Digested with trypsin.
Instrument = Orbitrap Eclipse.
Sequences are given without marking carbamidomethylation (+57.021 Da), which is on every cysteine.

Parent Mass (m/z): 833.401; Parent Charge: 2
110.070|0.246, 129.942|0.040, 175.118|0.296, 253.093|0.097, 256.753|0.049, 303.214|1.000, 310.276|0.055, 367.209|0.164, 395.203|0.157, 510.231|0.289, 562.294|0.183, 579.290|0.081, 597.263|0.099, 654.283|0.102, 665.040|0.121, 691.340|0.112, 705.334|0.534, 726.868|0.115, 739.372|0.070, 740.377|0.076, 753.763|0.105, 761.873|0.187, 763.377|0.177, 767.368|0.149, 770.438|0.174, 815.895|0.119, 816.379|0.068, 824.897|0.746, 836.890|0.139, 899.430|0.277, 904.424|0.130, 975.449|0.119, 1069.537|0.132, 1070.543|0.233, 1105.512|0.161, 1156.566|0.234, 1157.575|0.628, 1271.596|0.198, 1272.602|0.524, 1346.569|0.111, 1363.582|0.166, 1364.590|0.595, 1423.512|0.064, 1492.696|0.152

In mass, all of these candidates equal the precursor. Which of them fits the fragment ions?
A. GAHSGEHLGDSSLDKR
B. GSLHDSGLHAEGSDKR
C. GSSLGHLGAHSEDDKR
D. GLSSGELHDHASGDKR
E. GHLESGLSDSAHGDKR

Choice B (GSLHDSGLHAEGSDKR). Series b and y, matched ions: 3 for A, 15 for B, 3 for C, 4 for D and 3 for E.

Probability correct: 99%
Identified fragments: imm. H at 110.070 | y1 at 175.118 | HD internal at 253.093 | y2 at 303.214 | a4 at 367.209 | b4 at 395.203 | b5 at 510.231 | y5 at 562.294 | b6 at 597.263 | b7 at 654.283 | y6 at 691.340 | a8 at 739.372 | b8 at 767.368 | y8 at 899.430 | b9 at 904.424 | y10 at 1069.537 | y11 at 1156.566 | y12 at 1271.596 | b14 at 1363.582